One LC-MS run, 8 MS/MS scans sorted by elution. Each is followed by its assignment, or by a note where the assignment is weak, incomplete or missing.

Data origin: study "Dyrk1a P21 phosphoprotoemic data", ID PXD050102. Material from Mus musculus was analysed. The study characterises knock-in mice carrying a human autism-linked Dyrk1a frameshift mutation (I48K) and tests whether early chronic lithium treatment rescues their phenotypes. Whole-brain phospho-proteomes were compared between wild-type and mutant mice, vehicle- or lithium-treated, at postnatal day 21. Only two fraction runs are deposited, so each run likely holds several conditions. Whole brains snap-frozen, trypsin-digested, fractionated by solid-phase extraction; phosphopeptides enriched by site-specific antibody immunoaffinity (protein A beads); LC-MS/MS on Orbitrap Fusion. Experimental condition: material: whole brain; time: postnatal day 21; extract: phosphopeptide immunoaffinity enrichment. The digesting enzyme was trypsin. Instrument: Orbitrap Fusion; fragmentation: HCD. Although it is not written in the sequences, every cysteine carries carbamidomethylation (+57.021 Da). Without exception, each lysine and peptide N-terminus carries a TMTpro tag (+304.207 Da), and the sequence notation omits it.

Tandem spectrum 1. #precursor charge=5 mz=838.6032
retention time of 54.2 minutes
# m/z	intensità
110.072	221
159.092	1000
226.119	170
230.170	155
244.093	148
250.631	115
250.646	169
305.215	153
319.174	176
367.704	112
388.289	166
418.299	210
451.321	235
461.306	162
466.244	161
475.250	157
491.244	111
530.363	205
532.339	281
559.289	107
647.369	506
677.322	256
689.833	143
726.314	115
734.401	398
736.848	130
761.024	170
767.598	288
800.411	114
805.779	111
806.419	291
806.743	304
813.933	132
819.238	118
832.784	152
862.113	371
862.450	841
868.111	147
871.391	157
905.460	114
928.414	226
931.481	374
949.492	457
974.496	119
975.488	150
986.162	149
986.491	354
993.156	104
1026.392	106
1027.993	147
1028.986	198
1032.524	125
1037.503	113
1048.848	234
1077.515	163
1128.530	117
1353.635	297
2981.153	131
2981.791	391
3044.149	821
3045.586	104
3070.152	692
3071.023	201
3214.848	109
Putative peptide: LNDSQSWNEEPKPGHSSVHPQSLGPS(+79.97)QEEGSR
Confidence: highly likely, 85%
Other candidates: LNDSQSWNEEPKPGHSSVHPQSLGPSQEEGS(+79.97)R (less likely, 5%)
Protein's organism: Mus musculus
Peak assignments (first sequence): 110.072 is Imm-H, 159.092 is Imm-W, 305.215 is tag ion, 319.174 is y3, 418.299 is b1, 532.339 is b2, 647.369 is b3, 677.322 is y13-H3PO4 2+, 726.314 is y13 2+, 734.401 is b4, 871.391 is y8-H3PO4, 928.414 is y9-H3PO4, 931.481 is b6-H2O, 949.492 is b6, 1026.392 is y9, 1027.993 is y20-H3PO4 2+, 1128.530 is y11-H3PO4, 1353.635 is y13-H3PO4

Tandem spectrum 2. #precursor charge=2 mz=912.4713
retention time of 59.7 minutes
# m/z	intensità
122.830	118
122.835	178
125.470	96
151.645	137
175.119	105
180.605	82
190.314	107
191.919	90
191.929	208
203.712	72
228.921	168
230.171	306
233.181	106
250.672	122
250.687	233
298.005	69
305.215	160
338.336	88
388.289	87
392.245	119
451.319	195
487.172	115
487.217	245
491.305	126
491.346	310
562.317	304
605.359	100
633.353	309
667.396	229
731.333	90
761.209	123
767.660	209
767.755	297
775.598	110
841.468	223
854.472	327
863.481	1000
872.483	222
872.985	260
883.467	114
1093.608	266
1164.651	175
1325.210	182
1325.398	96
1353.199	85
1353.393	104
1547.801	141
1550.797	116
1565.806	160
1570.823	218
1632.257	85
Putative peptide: STS(+79.97)APLTDSEK
Confidence: more likely than not, 75%
Other candidates: ST(+79.97)SAPLTDSEK (less likely, 20%)
Protein's organism: Mus musculus
Peak assignments (first sequence): 305.215 is tag ion, 392.245 is b1, 451.319 is y1, 562.317 is b3-H3PO4, 633.353 is b4-H3PO4, 667.396 is y3, 731.333 is b4, 863.481 is precursor-H3PO4 2+, 883.467 is y5, 1093.608 is y7, 1164.651 is y8

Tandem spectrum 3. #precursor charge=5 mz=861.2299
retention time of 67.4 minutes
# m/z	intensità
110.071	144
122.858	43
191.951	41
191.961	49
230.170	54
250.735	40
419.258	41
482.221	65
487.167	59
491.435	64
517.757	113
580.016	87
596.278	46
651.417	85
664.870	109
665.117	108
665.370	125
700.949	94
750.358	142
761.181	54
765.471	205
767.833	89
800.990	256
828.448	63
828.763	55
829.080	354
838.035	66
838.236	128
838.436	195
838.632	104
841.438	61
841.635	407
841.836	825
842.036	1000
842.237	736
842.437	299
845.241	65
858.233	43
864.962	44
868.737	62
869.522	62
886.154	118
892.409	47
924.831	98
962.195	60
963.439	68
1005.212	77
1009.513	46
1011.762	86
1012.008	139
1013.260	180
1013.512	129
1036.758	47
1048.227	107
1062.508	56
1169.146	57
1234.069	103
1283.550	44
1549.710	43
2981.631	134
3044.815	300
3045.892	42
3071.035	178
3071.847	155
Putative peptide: NSEDS(+79.97)GSVEEIDYRPGTSQEHAEVAVRPSVIQK
Confidence: about even, 60%
Other candidates: NSEDSGS(+79.97)VEEIDYRPGTSQEHAEVAVRPSVIQK (less likely, 25%)
Protein's organism: Mus musculus
Peak assignments (first sequence): 110.071 is Imm-H, 419.258 is b1, 580.016 is y13 3+, 651.417 is y9 2+, 700.949 is y10 2+, 750.358 is b4, 765.471 is y11 2+, 800.990 is y12 2+, 841.635 is precursor-H3PO4 5+, 841.836 is precursor-H3PO4 5+ isotope, 842.036 is precursor-H3PO4 5+ 2nd isotope, 842.237 is precursor-H3PO4 5+ 3rd isotope, 869.522 is y13 2+, 886.154 is y21 3+, 962.195 is y23 3+, 963.439 is b7-H3PO4, 1005.212 is y24 3+, 1048.227 is y25 3+, 1062.508 is b8-H3PO4, 1169.146 is y19 2+, 1234.069 is b20-H3PO4 2+

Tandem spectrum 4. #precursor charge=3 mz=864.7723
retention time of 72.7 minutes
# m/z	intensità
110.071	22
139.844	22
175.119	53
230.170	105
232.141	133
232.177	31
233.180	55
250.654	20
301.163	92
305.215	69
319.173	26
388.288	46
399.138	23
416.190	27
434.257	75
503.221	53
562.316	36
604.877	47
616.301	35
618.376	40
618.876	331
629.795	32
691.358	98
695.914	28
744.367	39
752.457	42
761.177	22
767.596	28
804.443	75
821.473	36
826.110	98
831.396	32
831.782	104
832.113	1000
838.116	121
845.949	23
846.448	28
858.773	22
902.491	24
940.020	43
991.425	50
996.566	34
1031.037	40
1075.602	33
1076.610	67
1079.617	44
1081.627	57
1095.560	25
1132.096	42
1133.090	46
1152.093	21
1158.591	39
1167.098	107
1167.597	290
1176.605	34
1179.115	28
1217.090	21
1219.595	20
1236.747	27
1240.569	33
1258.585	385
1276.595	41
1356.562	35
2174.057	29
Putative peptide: EQELKPGLCSGALSDS(+79.97)GR
Confidence: highly likely, 95%
Other candidates: none found
Protein's organism: Mus musculus
Peak assignments: 175.119 is y1, 232.141 is y2, 301.163 is y3-H3PO4, 305.215 is tag ion, 399.138 is y3, 416.190 is y4-H3PO4, 434.257 is b1, 503.221 is y5-H3PO4, 562.316 is b2, 616.301 is y6-H3PO4, 618.876 is b5 2+, 629.795 is y13-H3PO4 2+, 691.358 is b3, 695.914 is b7 2+, 744.367 is y8-H3PO4, 752.457 is b8 2+, 804.443 is b4, 831.396 is y9-H3PO4, 832.113 is precursor-H3PO4 3+, 845.949 is y14-H3PO4 2+, 846.448 is y14-H3PO4 2+ isotope, 858.773 is precursor-H2O 3+, 902.491 is y15-H3PO4 2+, 940.020 is b12 2+, 991.425 is y10-H3PO4, 996.566 is b13 2+, 1031.037 is y17-H3PO4 2+, 1132.096 is b16-H3PO4 2+, 1236.747 is b5, 1258.585 is y13-H3PO4, 1356.562 is y13

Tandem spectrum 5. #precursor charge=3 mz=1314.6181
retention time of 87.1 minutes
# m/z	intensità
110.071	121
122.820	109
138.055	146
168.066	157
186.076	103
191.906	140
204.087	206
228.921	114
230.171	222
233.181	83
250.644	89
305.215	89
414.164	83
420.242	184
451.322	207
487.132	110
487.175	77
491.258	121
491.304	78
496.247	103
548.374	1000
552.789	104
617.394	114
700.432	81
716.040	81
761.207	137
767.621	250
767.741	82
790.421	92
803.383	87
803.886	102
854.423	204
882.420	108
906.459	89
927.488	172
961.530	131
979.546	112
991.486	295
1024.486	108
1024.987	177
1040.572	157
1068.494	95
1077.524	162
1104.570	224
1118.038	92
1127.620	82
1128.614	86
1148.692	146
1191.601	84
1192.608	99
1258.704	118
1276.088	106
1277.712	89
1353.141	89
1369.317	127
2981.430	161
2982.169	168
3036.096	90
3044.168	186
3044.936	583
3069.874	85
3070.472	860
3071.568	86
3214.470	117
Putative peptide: DM(+15.99)SSLHISPNSDTGLGDSVCSSPSISSSTS(+79.97)PK
Confidence: more likely than not, 80%
Other candidates: none found
Peak assignments: 110.071 is Imm-H, 305.215 is tag ion, 414.164 is internal-PNSD, 420.242 is b1, 451.322 is y1, 496.247 is b6 2+, 548.374 is y2, 552.789 is b7 2+, 617.394 is y3-H3PO4, 854.423 is b5, 927.488 is b6-CH4SO, 979.546 is y7-H3PO4, 991.486 is b6, 1024.486 is b17 2+, 1024.987 is b17 2+ isotope, 1040.572 is b7-CH4SO, 1077.524 is y7, 1104.570 is b7, 1191.601 is b8, 1192.608 is b8 isotope

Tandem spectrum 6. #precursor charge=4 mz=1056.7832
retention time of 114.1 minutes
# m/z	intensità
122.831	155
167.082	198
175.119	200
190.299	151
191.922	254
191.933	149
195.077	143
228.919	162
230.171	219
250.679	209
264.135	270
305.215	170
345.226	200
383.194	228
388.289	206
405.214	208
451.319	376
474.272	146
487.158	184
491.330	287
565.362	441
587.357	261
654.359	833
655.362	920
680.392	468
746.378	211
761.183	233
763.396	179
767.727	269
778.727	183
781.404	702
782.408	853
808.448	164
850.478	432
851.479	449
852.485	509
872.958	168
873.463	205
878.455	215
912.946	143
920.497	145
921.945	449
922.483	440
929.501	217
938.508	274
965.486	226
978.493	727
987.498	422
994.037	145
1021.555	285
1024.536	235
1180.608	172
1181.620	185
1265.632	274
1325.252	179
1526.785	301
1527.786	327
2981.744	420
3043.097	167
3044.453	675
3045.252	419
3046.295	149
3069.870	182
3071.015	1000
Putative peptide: KHSSGEQETS(+79.97)TLPS(+79.97)PPLLTTVEDVNQDNK
Confidence: less likely, 10%
Other candidates: KHSS(+79.97)GEQETS(+79.97)TLPSPPLLTTVEDVNQDNK (less likely, 10%); KHSS(+79.97)GEQETSTLPS(+79.97)PPLLTTVEDVNQDNK (less likely, 10%); KHS(+79.97)SGEQETS(+79.97)TLPSPPLLTTVEDVNQDNK (less likely, 5%)
Peak assignments (first sequence): 305.215 is tag ion, 451.319 is y1, 565.362 is y2, 680.392 is y3, 808.448 is y4, 921.945 is b11-H2O 2+, 922.483 is y5, 938.508 is b12-H3PO4 2+, 978.493 is b12-H2O 2+, 987.498 is b12 2+, 994.037 is y15 2+, 1021.555 is y6, 1265.632 is y8

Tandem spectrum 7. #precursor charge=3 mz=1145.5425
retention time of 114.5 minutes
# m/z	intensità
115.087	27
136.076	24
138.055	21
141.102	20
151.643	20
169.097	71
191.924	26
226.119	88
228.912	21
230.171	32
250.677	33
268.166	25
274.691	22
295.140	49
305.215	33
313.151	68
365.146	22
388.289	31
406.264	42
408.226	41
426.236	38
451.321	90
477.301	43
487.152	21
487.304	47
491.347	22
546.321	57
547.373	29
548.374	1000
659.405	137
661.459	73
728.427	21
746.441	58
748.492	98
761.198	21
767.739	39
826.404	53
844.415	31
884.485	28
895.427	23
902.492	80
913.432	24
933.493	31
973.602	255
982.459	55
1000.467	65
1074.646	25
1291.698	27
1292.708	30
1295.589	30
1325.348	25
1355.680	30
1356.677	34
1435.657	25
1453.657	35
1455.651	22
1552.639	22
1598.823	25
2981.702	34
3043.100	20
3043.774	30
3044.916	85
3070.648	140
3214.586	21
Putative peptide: TAS(+79.97)ISSS(+79.97)PSEGTPAVGSYGCTPQSLPK
Confidence: about even, 55%
Other candidates: TAS(+79.97)ISS(+79.97)SPSEGTPAVGSYGCTPQSLPK (less likely, 30%); TAS(+79.97)ISSSPSEGT(+79.97)PAVGSYGCTPQSLPK (less likely, 10%)
Protein's organism: Mus musculus
Peak assignments (first sequence): 136.076 is Imm-Y, 141.102 is internal-PA-CO, 169.097 is internal-PA, 226.119 is internal-PQ, 268.166 is internal-PAV, 274.691 is y2 2+, 295.140 is internal-PQS-H2O, 305.215 is tag ion, 313.151 is internal-PQS, 365.146 is internal-GSYG, 406.264 is b1, 426.236 is internal-PQSL, 451.321 is y1, 477.301 is b2, 487.304 is y6 2+, 546.321 is b3-H3PO4, 548.374 is y2, 659.405 is b4-H3PO4, 661.459 is y3, 746.441 is b5-H3PO4, 748.492 is y4, 826.404 is b5-H2O, 844.415 is b5, 913.432 is b6-H2O, 933.493 is y15 2+, 973.602 is y6, 1000.467 is b7-H3PO4, 1074.646 is y7, 1291.698 is y9, 1292.708 is y9 isotope, 1598.823 is y12

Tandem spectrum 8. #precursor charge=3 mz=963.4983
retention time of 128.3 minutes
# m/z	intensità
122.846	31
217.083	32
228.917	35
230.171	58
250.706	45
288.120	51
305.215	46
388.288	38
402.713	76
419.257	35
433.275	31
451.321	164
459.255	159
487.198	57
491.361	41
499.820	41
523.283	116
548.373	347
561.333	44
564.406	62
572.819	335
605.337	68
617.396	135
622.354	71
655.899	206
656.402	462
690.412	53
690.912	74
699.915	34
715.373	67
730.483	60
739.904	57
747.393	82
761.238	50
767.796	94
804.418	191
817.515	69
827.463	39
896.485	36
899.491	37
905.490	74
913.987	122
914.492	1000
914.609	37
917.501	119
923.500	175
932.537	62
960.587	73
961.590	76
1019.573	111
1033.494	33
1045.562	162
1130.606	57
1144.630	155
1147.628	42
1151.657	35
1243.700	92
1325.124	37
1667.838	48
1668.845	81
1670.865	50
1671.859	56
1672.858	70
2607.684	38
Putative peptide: QQGEGLQVVSEALQSDSIS(+79.97)PK
Confidence: almost certain, 99%
Other candidates: none found
Protein's organism: Mus musculus
Peak assignments: 288.120 is internal-SEA, 305.215 is tag ion, 433.275 is b1, 451.321 is y1, 548.373 is y2, 561.333 is b2, 617.396 is y3-H3PO4, 715.373 is y3, 730.483 is y4-H3PO4, 747.393 is b4, 804.418 is b5, 817.515 is y5-H3PO4, 899.491 is b6-H2O, 917.501 is b6, 932.537 is y6-H3PO4, 1019.573 is y7-H3PO4, 1045.562 is b7, 1144.630 is b8, 1147.628 is y8-H3PO4, 1243.700 is b9